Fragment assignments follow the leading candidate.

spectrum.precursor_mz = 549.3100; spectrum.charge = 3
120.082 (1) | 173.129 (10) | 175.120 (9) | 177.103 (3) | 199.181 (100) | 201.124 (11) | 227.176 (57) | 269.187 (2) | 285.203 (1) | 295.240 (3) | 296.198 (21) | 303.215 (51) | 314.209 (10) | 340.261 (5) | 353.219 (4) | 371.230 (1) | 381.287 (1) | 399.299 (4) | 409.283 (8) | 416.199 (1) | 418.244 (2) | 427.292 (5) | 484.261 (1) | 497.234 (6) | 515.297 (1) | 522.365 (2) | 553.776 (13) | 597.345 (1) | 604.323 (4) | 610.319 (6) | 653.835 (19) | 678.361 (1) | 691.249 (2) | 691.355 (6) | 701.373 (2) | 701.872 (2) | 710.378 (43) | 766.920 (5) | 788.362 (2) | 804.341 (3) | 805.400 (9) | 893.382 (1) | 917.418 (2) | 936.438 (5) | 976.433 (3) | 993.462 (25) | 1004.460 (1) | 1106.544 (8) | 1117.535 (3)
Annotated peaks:
m/z 199.181: a2
m/z 227.176: b2
m/z 303.215: y2
m/z 710.378: y12++
m/z 993.462: y8
m/z 296.198: int. LLS-H2O
m/z 653.835: y11++
m/z 553.776: y9++
m/z 201.124: int. LS
m/z 314.209: int. LLS
m/z 173.129: int. LS-CO
m/z 175.120: y1
m/z 805.400: y6
m/z 409.283: b4-H2O
m/z 1106.544: y9
m/z 497.234: y8++
m/z 691.355: y5
m/z 610.319: y10++
m/z 427.292: b4
m/z 766.920: y13++
m/z 936.438: y7
m/z 340.261: b3
m/z 604.323: y4
m/z 399.299: a4
m/z 976.433: y8-NH3
m/z 701.872: y12-H2O++ 13C
m/z 418.244: y3
m/z 522.365: b5-H2O
m/z 701.373: y12-H2O++
m/z 371.230: int. SILG
m/z 416.199: int. LGMN
m/z 285.203: y2-H2O
Assignment: LLLSILGMNSWDKR (very strong)
Theoretical neutral mass: 1644.9021 Da; Intensity explained: 93%; Bonds covered: 13 of 13; Protein: Ral GTPase-activating protein subunit alpha-1 (RALGAPA1, Q6GYQ0); Residues: 1767-1780

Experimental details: Sample from Homo sapiens. The protease here was trypsin. These are HCD spectra.